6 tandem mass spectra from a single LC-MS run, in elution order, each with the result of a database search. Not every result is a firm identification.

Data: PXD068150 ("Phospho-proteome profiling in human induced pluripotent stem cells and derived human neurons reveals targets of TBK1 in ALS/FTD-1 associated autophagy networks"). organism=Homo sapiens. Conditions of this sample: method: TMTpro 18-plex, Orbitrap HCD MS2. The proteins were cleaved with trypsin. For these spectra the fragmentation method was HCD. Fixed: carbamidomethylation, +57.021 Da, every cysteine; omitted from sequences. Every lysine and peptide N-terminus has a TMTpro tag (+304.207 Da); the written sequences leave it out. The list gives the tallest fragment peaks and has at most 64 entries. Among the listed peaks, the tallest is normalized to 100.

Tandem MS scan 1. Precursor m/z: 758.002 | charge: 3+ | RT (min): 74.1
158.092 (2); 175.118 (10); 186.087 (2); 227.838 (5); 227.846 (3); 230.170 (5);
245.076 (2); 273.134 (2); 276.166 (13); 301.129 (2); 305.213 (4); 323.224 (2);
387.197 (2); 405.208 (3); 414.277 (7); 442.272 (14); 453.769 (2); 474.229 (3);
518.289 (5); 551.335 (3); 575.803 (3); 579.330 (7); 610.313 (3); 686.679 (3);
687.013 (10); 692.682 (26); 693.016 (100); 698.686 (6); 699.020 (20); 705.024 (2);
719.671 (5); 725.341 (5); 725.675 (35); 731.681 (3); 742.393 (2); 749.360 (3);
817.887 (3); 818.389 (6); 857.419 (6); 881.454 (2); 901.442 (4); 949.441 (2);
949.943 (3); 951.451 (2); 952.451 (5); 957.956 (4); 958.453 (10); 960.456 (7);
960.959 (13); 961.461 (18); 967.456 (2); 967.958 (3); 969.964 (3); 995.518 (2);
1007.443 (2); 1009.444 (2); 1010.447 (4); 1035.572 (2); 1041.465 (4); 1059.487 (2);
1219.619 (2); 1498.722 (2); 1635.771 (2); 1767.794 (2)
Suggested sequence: HHYDS(ph)DEKS(ph)ETR (0.99)
PTMs: phosphorylation on S5 and phosphorylation on S9
Chemical formula: C77[13C]14H142N22[15N]4O37P2
Peak labels: 158.092: y(1)-NH3+, 175.118: y(1)+, 276.166: y(2)+, 305.213: whole tag, 387.197: y(3)-H2O+, 405.208: y(3)+, 414.277: a(1)+, 442.272: b(1)+, 453.769: y(5)-H3PO4++, 474.229: y(4)-H3PO4+, 518.289: y(6)-H3PO4++, 551.335: a(2)+, 575.803: y(7)-H3PO4++, 579.330: b(2)+, 725.341: precursor-H3PO4+++, 742.393: b(3)+, 857.419: b(4)+, 1035.572: y(6)-H3PO4+, 1041.465: b(6)-H3PO4+

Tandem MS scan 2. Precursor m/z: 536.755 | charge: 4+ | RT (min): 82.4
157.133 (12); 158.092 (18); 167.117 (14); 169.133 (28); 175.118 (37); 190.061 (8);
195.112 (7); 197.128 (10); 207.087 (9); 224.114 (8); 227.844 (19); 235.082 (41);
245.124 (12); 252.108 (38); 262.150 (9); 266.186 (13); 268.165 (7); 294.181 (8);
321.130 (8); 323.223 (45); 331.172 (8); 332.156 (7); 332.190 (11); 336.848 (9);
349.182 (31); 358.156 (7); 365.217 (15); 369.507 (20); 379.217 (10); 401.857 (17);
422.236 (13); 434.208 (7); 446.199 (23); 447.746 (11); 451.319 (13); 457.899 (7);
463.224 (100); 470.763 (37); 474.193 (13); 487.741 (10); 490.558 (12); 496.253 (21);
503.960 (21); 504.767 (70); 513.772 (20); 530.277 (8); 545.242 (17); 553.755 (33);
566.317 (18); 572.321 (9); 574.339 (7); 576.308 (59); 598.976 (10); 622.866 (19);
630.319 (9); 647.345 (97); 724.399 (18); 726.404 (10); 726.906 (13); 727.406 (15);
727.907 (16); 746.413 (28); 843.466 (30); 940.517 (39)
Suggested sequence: NHS(ph)GSRT(ph)PPVALNSSR (0.55) / NHSGS(ph)RT(ph)PPVALNSSR (0.20) / NHS(ph)GS(ph)RTPPVALNSSR (0.20)
Peak labels (top candidate): 158.092: y(1)-NH3+, 167.117: int PP-CO, 169.133: int PV-CO, 175.118: y(1)+, 195.112: int PP, 197.128: int PV, 245.124: y(2)-NH3+, 262.150: y(2)+, 268.165: int PVA, 294.181: int PPV, 331.172: y(3)-H2O+, 332.156: y(3)-NH3+, 349.182: y(3)+, 365.217: int PPVA, 422.236: y(8)++, 446.199: y(4)-NH3+, 463.224: y(4)+, 470.763: y(9)++, 553.755: b(7)-H3PO4++, 576.308: y(5)+, 630.319: y(6)-NH3+, 647.345: y(6)+, 746.413: y(7)+, 843.466: y(8)+, 940.517: y(9)+

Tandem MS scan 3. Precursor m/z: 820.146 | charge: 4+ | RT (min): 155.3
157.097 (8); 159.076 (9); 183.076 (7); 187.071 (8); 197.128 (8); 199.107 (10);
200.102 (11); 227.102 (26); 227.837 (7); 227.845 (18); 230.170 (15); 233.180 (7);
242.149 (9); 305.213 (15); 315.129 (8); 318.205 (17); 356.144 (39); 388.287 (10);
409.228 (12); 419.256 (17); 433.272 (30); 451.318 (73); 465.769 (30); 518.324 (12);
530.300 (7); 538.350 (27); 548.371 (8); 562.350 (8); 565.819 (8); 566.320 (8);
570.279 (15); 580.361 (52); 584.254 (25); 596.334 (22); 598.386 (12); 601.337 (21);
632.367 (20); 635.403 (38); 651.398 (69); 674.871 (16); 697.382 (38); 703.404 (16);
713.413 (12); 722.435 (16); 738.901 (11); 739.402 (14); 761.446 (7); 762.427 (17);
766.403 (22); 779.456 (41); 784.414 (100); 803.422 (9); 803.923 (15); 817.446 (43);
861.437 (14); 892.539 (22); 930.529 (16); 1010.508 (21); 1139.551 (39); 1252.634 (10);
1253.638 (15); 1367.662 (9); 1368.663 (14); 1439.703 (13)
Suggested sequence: NVNANLLAEAGTS(ph)QDGGDAGTSHDFK (0.35) / NVNANLLAEAGT(ph)SQDGGDAGTSHDFK (0.20) / NVNANLLAEAGTSQDGGDAGTS(ph)HDFK (0.20) / NVNANLLAEAGTSQDGGDAGT(ph)SHDFK (0.10)
Peak labels (top candidate): 305.213: whole tag, 419.256: b(1)+, 451.318: y(1)+, 518.324: b(2)+, 598.386: y(2)+, 632.367: b(3)+, 703.404: b(4)+, 713.413: y(3)+, 817.446: b(5)+, 930.529: b(6)+
Probably co-isolated: QYTSPEEIDAQLQAEK (3+, m/z 820.10): 580.361: y(2)+, 596.334: b(2)+, 651.398: y(3)+, 697.382: b(3)+, 779.456: y(4)+, 784.414: b(4)+, 892.539: y(5)+, 1010.508: b(6)+, 1139.551: b(7)+, 1252.634: b(8)+, 1367.662: b(9)+

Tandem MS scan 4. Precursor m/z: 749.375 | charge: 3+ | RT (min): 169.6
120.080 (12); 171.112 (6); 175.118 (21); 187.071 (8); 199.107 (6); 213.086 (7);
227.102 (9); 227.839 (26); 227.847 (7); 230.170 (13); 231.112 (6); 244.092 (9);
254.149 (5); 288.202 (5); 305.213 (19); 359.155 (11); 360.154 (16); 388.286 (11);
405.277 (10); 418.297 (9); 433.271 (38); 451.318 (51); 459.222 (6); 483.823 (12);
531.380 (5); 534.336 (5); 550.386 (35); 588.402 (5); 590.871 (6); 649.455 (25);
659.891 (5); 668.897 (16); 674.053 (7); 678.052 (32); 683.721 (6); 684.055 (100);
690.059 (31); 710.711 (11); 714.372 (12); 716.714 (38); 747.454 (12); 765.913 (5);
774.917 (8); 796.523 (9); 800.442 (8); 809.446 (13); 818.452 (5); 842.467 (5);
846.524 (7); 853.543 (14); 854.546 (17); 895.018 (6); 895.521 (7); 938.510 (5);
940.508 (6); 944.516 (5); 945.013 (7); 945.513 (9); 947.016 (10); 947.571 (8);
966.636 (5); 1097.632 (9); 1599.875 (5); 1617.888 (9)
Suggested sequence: QPS(ph)DS(ph)SVDKFVLR (0.50) / QPS(ph)DSS(ph)VDKFVLR (0.45)
Peak labels (top candidate): 120.080: imm F, 175.118: y(1)+, 288.202: y(2)+, 305.213: whole tag, 405.277: a(1)+, 433.271: b(1)+, 483.823: y(5)++, 534.336: y(4)+, 590.871: y(7)++, 668.897: y(9)-H3PO4++, 714.372: b(4)-H3PO4+, 716.714: precursor-H3PO4+++, 966.636: y(5)+

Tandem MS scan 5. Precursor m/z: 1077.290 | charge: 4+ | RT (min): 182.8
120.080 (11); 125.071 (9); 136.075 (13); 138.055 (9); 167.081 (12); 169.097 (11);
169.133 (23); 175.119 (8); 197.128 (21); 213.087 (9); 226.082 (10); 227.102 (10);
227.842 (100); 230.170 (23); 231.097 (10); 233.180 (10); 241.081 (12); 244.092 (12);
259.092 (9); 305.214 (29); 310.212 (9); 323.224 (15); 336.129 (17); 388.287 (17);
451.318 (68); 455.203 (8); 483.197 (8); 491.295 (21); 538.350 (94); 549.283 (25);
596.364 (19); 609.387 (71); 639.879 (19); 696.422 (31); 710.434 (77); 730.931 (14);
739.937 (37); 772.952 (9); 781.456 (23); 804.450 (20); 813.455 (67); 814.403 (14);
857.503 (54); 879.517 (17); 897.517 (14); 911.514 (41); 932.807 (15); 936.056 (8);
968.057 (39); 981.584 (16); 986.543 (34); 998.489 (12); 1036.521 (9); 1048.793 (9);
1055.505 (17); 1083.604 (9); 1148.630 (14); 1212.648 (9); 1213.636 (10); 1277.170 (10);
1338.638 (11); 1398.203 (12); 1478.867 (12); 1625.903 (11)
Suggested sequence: EDKPLSLSM(ox)PVITEEEENESLS(ph)GTEFTASK (0.65) / EDKPLSLSM(ox)PVITEEEENESLSGT(ph)EFTASK (0.15) / EDKPLSLSM(ox)PVITEEEENES(ph)LSGTEFTASK (0.15)
Peak labels (top candidate): 120.080: imm F, 169.133: int PV-CO, 197.128: int PV, 213.087: int TE-H2O, 226.082: int EN-H2O, 231.097: int TE, 241.081: int EE-H2O, 244.092: int EN, 259.092: int EE, 305.214: whole tag, 310.212: int PVI, 451.318: y(1)+, 491.295: b(3)++, 538.350: y(2)+, 549.283: b(2)+, 596.364: b(5)++, 609.387: y(3)+, 639.879: b(6)++, 696.422: b(7)++, 710.434: y(4)+, 730.931: b(8)-H2O++, 739.937: b(8)++, 804.450: b(9)-H2O++, 813.455: b(9)++, 857.503: y(5)+, 911.514: b(11)++, 968.057: b(12)++, 981.584: b(3)+, 986.543: y(6)+, 1213.636: y(9)-H3PO4+, 1398.203: b(19)++, 1478.867: b(8)+, 1625.903: b(9)+

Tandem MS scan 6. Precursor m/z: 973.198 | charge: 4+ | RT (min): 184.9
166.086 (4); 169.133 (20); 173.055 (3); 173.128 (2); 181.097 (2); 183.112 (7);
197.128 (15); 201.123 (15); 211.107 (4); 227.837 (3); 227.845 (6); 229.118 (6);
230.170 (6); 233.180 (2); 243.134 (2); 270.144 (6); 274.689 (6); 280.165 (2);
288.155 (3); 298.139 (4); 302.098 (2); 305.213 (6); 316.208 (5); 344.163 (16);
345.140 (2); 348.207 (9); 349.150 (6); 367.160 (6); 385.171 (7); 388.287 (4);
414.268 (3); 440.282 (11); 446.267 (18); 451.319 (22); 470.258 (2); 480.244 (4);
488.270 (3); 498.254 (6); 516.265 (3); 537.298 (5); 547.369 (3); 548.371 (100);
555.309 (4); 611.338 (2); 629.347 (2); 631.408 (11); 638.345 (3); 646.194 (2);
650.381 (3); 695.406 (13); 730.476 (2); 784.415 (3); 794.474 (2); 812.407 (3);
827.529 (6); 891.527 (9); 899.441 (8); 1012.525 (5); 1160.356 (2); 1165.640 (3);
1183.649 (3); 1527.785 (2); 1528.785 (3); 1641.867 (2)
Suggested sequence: EVSSLLSYTQDLTGDGDGEDGDGS(ph)DTPVM(ox)PK (0.20) / EVSSLLSYTQDLTGDGDGEDGDGSDT(ph)PVM(ox)PK (0.20) / EVSSLLSYTQDLT(ph)GDGDGEDGDGSDTPVM(ox)PK (0.10) / another sequence or form (0.50)
Peak labels (top candidate): 169.133: int PV-CO, 173.055: int GD, 173.128: int SL-CO, 183.112: int SL-H2O, 197.128: int PV, 201.123: int SL, 229.118: int DL, 270.144: int SSL-H2O, 274.689: y(2)++, 288.155: int SSL, 302.098: int DGE, 305.213: whole tag, 316.208: y(3)-CH4SO++, 344.163: int PVM(ox), 345.140: int TQD, 348.207: y(3)++, 414.268: y(5)-CH4SO++, 446.267: y(5)++, 451.319: y(1)+, 548.371: y(2)+, 631.408: y(3)-CH4SO+, 695.406: y(3)+, 730.476: y(4)-CH4SO+, 794.474: y(4)+, 827.529: y(5)-CH4SO+, 891.527: y(5)+, 1165.640: b(8)-H2O+, 1183.649: b(8)+, 1527.785: b(11)+, 1528.785: b(11)+ 13C